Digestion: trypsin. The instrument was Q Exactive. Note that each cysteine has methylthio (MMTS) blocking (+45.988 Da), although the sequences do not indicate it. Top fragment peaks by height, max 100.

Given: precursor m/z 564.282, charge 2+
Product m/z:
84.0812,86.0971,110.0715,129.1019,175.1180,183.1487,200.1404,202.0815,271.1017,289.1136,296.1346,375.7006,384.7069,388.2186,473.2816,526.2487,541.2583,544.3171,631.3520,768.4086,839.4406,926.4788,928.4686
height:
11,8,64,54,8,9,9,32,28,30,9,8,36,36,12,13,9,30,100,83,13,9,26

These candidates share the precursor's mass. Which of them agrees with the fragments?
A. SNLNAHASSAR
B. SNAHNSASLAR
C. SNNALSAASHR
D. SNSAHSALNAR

Result: D, SNSAHSALNAR.

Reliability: firm
Peak labels: {"y(1)": 175.1180, "y(4)": 473.2816, "y(5)": 544.3171, "y(6)": 631.3520, "y(7)": 768.4086, "y(7)^2+": 384.7069, "y(8)": 839.4406, "y(9)": 926.4788, "b(2)": 202.0815, "b(3)": 289.1136, "y(7)-H2O^2+": 375.7006, "b(3)-H2O": 271.1017, "internal-SAH": 296.1346, "imm L/I": 86.0971, "imm H": 110.0715}